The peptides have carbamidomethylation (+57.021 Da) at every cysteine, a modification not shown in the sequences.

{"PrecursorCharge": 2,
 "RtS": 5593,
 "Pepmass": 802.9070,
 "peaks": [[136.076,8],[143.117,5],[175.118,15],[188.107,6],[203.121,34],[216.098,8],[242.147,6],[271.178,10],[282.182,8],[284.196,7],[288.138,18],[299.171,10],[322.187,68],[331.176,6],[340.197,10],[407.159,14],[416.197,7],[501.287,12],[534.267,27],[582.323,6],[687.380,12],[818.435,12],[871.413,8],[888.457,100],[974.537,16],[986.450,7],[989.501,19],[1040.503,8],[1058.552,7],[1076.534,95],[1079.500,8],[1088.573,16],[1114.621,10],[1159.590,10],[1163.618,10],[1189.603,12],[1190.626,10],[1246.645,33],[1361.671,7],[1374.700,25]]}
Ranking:
  MVGAGISTPSGIPDFR | 99%
Formula: C70H113N19O22S
Theoretical neutral mass: 1603.8028 Da
Error: -2.1 ppm
Matched intensity: 64%
Backbone bonds with an ion: 10 of 15
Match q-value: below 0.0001
From protein: NAD-dependent protein deacetylase sirtuin-3, mitochondrial (SIRT3, Q9NTG7)
Protein positions: 143-158
Taxon: Homo sapiens
Precursor neutral mass: 1603.799 Da
Residues the ladder does not order: M1-V2, P9-I12, P13-D14
Annotated peaks: 175.12 [y1] | 203.12 [a2] | 288.14 [b3] | 299.17 [internal GAGI] | 322.19 [y2] | 416.20 [b5] | 534.27 [y4] | 888.46 [y8] | 989.50 [y9] | 1076.53 [y10] | 1246.65 [y12] | 1374.70 [y14]

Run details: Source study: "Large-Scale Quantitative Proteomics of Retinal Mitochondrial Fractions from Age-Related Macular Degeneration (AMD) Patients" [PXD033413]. The biological material was derived from Homo sapiens. Sample conditions: material: retinal pigment epithelium, organelle-enriched fraction; clinical group: early AMD (Minnesota Grading System stage 2). The protein sample was treated with trypsin for digestion. The instrument was Orbitrap Fusion Lumos.